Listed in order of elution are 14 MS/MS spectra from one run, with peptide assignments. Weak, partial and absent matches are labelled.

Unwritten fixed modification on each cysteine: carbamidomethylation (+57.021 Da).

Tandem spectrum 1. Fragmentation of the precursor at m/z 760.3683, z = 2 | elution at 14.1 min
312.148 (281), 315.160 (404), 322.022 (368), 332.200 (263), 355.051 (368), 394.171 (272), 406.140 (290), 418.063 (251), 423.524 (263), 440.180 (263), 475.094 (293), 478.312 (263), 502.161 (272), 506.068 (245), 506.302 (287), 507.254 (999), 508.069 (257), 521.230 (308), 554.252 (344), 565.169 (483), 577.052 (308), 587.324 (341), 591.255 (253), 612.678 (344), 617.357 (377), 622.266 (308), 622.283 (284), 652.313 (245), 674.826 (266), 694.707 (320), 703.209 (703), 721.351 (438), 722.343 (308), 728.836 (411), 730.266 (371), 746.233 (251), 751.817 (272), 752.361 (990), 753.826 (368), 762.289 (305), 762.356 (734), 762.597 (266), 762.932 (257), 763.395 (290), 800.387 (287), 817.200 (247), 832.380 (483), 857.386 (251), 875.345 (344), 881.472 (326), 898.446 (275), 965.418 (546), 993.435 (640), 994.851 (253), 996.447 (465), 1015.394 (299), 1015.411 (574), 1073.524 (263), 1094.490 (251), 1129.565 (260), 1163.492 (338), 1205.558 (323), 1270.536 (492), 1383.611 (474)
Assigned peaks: 315.160 b3, 394.171 y3, 507.254 y4, 622.283 y5, 721.351 y6, 832.380 y7-NH3, 898.446 b8, 996.447 b9-NH3, 1205.558 y10
Likeliest peptide: KADLENQVDLCSK
Est. probability: 90%
Mods: only the fixed ones
Calculated mass: 1518.7348 Da
Matched intensity: 17%
Bond coverage: 5 of 12
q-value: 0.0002
Order not shown by the fragments: K1-D3, L4-Q7, C11-K13

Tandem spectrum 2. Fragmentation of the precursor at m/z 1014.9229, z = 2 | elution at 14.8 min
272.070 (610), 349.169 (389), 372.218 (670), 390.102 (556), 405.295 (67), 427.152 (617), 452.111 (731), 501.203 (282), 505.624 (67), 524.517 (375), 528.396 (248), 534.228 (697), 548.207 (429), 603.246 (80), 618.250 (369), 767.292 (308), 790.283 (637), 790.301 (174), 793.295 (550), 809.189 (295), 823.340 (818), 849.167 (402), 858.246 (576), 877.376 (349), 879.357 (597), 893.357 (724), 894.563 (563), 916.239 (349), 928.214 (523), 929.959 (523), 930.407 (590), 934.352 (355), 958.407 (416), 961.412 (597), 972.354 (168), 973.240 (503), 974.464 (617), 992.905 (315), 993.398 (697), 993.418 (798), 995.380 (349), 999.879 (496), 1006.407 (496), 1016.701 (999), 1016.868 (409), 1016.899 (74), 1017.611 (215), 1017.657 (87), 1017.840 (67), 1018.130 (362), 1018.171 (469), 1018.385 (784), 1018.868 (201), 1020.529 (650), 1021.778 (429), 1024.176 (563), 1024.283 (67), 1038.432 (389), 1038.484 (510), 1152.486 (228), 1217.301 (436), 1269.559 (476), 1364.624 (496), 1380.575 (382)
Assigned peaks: 548.207 b5, 823.340 y7, 877.376 b8, 893.357 y16²⁺, 1006.407 p-NH3²⁺, 1152.486 y10, 1364.624 b13, 1380.575 y12
Likeliest peptide: DKGCSTLDDTIGTCNDEK
Est. probability: 90%
Mods: only the fixed ones
Calculated mass: 2027.8412 Da
Matched intensity: 14%
Bond coverage: 6 of 17
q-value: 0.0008
Order not shown by the fragments: D1-K2, G3-S5, L7-D8, D9-I11, G12-T13, C14-K18

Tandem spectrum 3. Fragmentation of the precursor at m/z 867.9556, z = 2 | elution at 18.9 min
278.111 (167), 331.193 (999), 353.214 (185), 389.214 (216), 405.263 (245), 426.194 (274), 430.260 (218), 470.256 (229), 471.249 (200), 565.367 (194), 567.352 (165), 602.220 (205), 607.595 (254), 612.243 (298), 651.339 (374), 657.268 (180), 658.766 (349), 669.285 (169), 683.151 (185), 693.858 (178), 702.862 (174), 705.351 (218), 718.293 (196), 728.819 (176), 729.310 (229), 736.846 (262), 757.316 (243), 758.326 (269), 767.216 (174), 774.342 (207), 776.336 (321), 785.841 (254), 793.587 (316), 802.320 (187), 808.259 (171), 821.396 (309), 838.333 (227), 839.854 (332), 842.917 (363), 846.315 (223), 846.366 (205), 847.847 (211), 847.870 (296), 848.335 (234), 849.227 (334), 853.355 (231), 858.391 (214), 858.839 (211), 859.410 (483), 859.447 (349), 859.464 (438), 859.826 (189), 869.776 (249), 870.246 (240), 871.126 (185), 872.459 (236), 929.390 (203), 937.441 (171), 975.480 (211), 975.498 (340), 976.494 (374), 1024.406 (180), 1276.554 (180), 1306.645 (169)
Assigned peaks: 331.193 y3, 353.214 b3-H2O, 430.260 y4, 567.352 b5, 693.858 b12-H2O²⁺, 702.862 b12²⁺, 859.447 p-NH3²⁺
Likeliest peptide: EIKPVVHCDINVPSK
Est. probability: 60%

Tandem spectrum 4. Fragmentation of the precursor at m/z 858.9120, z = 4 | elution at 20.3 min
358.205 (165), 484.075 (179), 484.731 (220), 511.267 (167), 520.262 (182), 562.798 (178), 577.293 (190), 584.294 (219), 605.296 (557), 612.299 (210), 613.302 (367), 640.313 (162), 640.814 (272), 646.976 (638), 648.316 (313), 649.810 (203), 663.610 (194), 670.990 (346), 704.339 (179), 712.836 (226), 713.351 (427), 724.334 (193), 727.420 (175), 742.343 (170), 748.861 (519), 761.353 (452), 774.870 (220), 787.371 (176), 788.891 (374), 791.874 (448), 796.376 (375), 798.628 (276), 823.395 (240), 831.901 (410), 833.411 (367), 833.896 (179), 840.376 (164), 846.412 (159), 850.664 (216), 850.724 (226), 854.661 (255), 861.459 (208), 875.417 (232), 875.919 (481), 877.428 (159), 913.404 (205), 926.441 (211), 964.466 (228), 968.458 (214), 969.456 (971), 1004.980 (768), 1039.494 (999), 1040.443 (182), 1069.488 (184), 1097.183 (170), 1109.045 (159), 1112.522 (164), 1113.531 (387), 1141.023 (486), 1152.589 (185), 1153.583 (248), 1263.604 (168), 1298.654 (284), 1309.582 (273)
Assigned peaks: 358.205 y4, 484.731 b10²⁺, 520.262 b11²⁺, 584.294 y13²⁺, 605.296 b13²⁺, 612.299 y7-NH3, 640.313 b14-NH3²⁺, 704.339 b15-NH3²⁺, 712.836 b15²⁺, 791.874 b17²⁺, 823.395 b8-NH3, 831.901 y18²⁺, 833.411 b18-H2O²⁺, 833.896 b18-NH3²⁺, 854.661 p-NH3⁴⁺, 875.417 y19²⁺, 875.919 y19²⁺+i, 877.428 b19-NH3²⁺, 964.466 b31³⁺, 968.458 b10, 969.456 y21²⁺, 1004.980 y22²⁺, 1039.494 b11, 1112.522 y24²⁺, 1141.023 y25²⁺, 1152.589 b12, 1153.583 b12+i, 1263.604 y14-NH3
Likeliest peptide: KDLPAGEEGAALGSQASTSSSAHLSTAAHASPSGPGK
Est. probability: 90%
Mods: none
Calculated mass: 3431.6553 Da
Matched intensity: 50%
Bond coverage: 12 of 36
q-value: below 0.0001
Order not shown by the fragments: K1-A10, S14-Q15, S20-L24, S25-S31, P32-S33, G34-K37

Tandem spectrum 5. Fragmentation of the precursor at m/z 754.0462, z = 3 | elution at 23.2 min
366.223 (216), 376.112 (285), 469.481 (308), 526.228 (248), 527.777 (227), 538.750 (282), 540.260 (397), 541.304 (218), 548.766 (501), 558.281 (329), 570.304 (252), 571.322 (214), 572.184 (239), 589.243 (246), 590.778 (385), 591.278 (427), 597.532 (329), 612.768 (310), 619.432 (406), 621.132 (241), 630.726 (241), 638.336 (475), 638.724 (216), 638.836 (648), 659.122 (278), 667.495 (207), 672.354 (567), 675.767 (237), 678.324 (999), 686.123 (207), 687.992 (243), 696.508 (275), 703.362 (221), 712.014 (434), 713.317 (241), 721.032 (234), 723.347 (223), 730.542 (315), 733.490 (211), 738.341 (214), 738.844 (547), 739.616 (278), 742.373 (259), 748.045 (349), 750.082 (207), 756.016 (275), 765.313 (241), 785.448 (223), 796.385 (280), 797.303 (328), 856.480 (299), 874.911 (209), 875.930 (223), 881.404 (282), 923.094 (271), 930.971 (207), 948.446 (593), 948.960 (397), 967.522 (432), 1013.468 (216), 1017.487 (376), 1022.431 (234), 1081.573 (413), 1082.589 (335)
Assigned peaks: 541.304 y10²⁺, 571.322 y5, 638.336 y12²⁺, 638.836 y12²⁺+i, 672.354 y6, 678.324 y18³⁺, 738.341 b13²⁺, 748.045 p-H2O³⁺, 785.448 y7, 856.480 y8, 874.911 y16²⁺, 948.446 y17²⁺, 967.522 y9-NH3, 1081.573 y10
Likeliest peptide: KVHFDTQEHGPQAITGLEPR
Est. probability: 90%
Mods: none
Calculated mass: 2259.1396 Da
Matched intensity: 29%
Bond coverage: 9 of 19
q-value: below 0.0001
Order not shown by the fragments: K1-V2, D5-E8, H9-G10, P11-Q12, G16-R20

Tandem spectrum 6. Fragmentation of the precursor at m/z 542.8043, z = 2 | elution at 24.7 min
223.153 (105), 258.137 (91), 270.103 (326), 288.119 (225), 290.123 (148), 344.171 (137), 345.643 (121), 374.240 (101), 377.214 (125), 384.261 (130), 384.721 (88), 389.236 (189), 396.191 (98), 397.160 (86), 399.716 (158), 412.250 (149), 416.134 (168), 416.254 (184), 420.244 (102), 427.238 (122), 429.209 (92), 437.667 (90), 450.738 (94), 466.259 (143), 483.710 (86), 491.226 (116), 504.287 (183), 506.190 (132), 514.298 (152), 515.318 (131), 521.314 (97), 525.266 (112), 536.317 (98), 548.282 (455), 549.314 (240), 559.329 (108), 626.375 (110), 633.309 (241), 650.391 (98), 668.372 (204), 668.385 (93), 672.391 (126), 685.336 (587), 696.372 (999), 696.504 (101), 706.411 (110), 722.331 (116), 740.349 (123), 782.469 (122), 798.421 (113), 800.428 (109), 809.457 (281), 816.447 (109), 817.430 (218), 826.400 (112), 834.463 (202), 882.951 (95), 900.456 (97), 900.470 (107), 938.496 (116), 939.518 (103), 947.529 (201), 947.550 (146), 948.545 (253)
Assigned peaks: 223.153 a2, 374.240 int. LFL, 389.236 y3, 412.250 int. LQGL, 521.314 a5, 536.317 y4, 549.314 b5, 668.385 a6, 696.372 b6, 706.411 y6, 809.457 b7, 816.447 y7-H2O, 817.430 y7-NH3, 834.463 y7, 938.496 b8, 947.550 y8
Likeliest peptide: HLQGLFLEK
Est. probability: 99%
Mods: none
Calculated mass: 1083.6077 Da
Matched intensity: 31%
Bond coverage: 7 of 8
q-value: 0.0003
Order not shown by the fragments: G4-L5

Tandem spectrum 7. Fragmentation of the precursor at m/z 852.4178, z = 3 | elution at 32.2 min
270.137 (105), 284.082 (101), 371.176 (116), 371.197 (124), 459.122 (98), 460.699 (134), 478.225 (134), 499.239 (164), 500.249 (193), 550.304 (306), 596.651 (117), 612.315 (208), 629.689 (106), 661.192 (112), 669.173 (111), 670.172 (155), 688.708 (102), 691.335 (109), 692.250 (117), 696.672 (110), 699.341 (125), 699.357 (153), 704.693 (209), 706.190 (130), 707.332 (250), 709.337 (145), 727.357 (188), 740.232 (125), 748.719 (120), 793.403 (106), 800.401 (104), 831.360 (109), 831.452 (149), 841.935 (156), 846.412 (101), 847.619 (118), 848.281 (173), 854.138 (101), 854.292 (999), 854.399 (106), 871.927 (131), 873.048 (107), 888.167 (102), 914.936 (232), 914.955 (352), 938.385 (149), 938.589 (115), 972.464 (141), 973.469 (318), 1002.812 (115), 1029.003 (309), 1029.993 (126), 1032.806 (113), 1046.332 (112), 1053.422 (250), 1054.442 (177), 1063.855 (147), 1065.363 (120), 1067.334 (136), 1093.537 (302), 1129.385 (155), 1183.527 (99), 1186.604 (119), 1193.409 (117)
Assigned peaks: 371.197 b4, 499.239 b5, 699.357 y12²⁺, 709.337 b7-H2O, 727.357 b7, 846.412 p-H2O³⁺, 854.399 b9-NH3, 914.955 y17²⁺, 972.464 y18²⁺, 1029.003 y19²⁺
Likeliest peptide: SPSVQIDSGSSIPSDQRPSVQIDR
Est. probability: 60%

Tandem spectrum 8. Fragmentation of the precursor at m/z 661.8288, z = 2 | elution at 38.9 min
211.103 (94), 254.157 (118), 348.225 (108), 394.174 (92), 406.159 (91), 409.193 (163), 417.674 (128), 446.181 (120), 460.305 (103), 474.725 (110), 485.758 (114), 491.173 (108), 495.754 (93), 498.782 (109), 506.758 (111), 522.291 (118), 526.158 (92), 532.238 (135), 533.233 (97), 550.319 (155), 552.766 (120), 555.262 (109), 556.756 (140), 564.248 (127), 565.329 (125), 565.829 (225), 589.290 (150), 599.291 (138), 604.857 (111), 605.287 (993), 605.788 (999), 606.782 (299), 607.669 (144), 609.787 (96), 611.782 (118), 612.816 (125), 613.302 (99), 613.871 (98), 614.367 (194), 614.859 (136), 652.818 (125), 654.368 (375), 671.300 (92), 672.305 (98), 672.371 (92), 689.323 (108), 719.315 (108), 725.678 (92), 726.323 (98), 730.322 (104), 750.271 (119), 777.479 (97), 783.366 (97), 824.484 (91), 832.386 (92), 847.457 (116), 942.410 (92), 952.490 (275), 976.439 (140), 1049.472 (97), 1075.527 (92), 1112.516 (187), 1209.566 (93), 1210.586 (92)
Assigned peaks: 460.305 y4, 556.756 y9²⁺, 605.287 y10²⁺, 605.788 y10²⁺+i, 652.818 p-H2O²⁺, 847.457 y7-H2O, 952.490 y8, 976.439 b8, 1112.516 y9, 1209.566 y10
Likeliest peptide: IPCSEEFLLSK
Est. probability: 99%
Mods: only the fixed ones
Calculated mass: 1321.6588 Da
Matched intensity: 32%
Bond coverage: 5 of 10
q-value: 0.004
Order not shown by the fragments: S4-F7, L9-K11

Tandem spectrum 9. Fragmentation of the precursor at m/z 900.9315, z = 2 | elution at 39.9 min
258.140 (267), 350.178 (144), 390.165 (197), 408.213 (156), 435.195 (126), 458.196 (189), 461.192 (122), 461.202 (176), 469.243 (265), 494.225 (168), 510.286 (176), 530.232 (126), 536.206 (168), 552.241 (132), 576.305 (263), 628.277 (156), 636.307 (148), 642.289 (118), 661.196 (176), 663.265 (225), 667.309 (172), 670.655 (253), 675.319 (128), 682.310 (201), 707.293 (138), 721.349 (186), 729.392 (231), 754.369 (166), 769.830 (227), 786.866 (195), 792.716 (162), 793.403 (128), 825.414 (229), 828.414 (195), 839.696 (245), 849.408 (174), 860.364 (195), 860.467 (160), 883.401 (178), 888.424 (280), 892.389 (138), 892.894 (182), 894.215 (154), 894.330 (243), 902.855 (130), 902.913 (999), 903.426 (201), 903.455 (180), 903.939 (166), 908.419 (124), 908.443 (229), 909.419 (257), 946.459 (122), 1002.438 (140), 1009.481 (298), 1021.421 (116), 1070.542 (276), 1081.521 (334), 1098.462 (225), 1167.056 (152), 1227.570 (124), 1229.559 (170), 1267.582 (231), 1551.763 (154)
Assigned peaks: 258.140 y2-H2O, 461.202 b4, 510.286 b5-CH4SO, 721.349 b6, 908.443 y8, 1009.481 y9, 1227.570 y11
Likeliest peptide: IAEM[Oxidation]LFATPPSSTYEK
Est. probability: 90%
Mods: oxidation on M4
Calculated mass: 1799.8652 Da
Matched intensity: 11%
Bond coverage: 5 of 15
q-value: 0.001
Order not shown by the fragments: I1-M4, P9-K16

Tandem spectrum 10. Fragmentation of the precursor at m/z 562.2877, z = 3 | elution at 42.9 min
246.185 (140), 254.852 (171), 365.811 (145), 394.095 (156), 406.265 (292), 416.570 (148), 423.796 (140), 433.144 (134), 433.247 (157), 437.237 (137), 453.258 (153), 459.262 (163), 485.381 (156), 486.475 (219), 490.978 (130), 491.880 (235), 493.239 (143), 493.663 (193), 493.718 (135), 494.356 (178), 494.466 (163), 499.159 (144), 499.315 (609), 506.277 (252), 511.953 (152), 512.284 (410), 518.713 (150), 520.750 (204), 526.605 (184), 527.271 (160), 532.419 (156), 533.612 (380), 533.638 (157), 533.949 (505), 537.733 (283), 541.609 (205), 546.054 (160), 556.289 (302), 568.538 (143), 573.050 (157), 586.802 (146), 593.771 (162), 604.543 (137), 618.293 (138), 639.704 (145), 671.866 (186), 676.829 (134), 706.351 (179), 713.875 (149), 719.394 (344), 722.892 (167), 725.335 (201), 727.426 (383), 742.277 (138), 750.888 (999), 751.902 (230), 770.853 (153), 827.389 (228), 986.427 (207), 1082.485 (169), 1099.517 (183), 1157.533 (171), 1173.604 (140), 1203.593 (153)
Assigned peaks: 246.185 y2, 499.315 y5, 506.277 y9²⁺, 556.289 p-H2O³⁺, 593.771 b11²⁺, 671.866 y12²⁺, 713.875 y13-NH3²⁺, 727.426 y7, 750.888 y14²⁺
Likeliest peptide: SPGTAM[Oxidation]IFHDIPGVVK
Est. probability: 90%
Mods: oxidation on M6
Calculated mass: 1683.8654 Da
Matched intensity: 24%
Bond coverage: 6 of 15
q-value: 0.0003
Order not shown by the fragments: S1-P2, G3-T4, A5-I7, F8-H9, D10-I11, P12-V14, V15-K16

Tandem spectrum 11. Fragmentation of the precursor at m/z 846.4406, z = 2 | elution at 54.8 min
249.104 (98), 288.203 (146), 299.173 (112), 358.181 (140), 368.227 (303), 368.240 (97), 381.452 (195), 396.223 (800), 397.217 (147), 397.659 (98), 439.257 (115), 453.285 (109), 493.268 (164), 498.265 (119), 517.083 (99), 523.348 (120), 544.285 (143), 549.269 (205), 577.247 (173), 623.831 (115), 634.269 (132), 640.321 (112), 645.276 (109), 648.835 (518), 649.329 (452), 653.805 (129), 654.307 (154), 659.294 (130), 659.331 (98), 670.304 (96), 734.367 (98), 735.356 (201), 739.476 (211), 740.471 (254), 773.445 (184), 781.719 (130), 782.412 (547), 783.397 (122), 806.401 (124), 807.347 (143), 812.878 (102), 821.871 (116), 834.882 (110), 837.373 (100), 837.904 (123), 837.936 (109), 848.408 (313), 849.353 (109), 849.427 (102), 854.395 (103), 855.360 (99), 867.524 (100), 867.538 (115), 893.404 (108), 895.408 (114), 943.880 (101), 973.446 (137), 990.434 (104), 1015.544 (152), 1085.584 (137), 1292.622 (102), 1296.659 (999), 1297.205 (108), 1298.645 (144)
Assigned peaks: 288.203 y2, 368.227 a5, 396.223 b5, 493.268 b6, 640.321 y11-NH3²⁺, 648.835 y11²⁺, 739.476 y6, 782.412 y14²⁺, 807.347 b9-H2O, 837.936 p-NH3²⁺, 867.538 y7, 1296.659 y11
Likeliest peptide: AGPGLPDGCQPLQLLR
Est. probability: 90%
Mods: only the fixed ones
Calculated mass: 1690.8825 Da
Matched intensity: 37%
Bond coverage: 6 of 15
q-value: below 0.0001
Order not shown by the fragments: A1-G2, P3-L5, D7-C9, P11-L14, L15-R16

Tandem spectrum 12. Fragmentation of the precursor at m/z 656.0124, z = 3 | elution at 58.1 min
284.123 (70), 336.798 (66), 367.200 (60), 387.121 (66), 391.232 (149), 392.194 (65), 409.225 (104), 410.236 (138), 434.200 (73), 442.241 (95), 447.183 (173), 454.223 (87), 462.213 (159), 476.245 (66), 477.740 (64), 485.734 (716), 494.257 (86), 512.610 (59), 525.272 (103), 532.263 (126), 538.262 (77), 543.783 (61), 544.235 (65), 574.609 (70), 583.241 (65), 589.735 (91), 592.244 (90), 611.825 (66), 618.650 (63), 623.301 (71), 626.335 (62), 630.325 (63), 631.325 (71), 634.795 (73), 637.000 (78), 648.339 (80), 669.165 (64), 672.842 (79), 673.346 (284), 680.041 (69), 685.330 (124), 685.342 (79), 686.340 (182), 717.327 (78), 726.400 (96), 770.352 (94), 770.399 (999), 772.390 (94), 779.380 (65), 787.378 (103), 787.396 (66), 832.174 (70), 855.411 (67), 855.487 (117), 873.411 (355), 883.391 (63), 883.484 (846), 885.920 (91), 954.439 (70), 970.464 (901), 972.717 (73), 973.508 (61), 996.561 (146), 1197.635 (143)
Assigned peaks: 284.123 int. PGE, 392.194 y3-NH3, 409.225 y3, 447.183 int. PGEY, 476.245 b5-H2O, 485.734 y8²⁺, 494.257 b5, 538.262 y4, 544.235 int. PPGEY, 673.346 int. PGEYII, 685.342 y5, 770.399 b7, 855.411 y7-H2O, 855.487 a8, 873.411 y7, 883.484 b8, 970.464 y8, 996.561 b9
Likeliest peptide: LPPGEYIIIPSTFEPHR
Est. probability: 90%
Mods: none
Calculated mass: 1965.0360 Da
Matched intensity: 57%
Bond coverage: 8 of 16
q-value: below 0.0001
Order not shown by the fragments: L1-E5, Y6-I7, S11-T12, P15-R17

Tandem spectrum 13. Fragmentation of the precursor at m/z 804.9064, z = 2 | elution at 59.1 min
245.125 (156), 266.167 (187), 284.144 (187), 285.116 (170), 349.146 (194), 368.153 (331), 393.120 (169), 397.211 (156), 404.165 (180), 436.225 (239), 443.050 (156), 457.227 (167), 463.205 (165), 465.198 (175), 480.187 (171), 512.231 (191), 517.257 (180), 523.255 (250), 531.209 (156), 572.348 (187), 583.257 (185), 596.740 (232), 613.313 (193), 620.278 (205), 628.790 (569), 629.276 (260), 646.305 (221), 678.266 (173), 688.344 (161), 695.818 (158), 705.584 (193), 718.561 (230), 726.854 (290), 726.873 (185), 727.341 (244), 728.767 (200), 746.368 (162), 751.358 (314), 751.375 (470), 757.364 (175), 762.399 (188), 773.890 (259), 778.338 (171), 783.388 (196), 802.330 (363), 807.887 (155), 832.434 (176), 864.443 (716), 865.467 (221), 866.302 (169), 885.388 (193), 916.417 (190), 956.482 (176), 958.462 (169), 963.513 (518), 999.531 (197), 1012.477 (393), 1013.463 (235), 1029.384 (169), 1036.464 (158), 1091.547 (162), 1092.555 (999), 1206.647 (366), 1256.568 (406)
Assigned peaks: 285.116 b3-H2O, 349.146 int. SFN, 404.165 b4, 436.225 y3, 457.227 int. EVID, 517.257 b5, 523.255 y4, 629.276 b6-NH3, 646.305 b6, 727.341 b7-H2O, 751.375 y6, 864.443 y7, 963.513 y8, 1092.555 y9
Likeliest peptide: SNTTLEVIDLSFNR
Est. probability: 90%
Mods: none
Calculated mass: 1607.8155 Da
Matched intensity: 31%
Bond coverage: 7 of 13
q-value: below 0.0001
Order not shown by the fragments: S1-T4, D9-L10, F12-R14

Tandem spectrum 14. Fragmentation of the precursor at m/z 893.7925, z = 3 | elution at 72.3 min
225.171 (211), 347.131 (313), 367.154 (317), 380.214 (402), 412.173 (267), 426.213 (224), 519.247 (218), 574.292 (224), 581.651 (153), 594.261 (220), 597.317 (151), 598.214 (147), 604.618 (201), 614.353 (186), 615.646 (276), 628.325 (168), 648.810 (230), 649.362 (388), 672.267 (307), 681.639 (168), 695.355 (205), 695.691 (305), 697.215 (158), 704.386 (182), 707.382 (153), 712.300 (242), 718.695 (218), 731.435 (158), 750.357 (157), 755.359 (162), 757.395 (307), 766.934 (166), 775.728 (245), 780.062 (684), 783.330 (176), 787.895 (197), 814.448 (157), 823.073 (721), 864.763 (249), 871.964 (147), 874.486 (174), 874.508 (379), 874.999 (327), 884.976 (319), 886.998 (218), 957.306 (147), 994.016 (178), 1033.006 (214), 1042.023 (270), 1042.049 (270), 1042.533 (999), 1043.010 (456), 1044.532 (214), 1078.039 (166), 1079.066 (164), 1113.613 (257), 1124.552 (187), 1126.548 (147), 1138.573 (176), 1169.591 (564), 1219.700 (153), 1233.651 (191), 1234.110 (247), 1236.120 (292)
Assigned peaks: 597.317 b6, 757.395 y14²⁺, 780.062 y22³⁺, 823.073 y23³⁺, 1042.023 y19²⁺, 1169.591 y22²⁺, 1234.110 y23²⁺
Likeliest peptide: VIEPSAPCQALVSIGDLQATFHGIR
Est. probability: 60%

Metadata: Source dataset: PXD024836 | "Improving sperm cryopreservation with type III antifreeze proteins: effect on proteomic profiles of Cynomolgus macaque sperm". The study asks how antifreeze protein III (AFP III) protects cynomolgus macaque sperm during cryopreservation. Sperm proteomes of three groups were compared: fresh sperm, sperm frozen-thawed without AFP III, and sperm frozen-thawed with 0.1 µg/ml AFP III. Experimental condition: organism: Macaca fascicularis; material: sperm. Digestion of the proteins employed trypsin. The spectra were recorded on timsTOF Pro.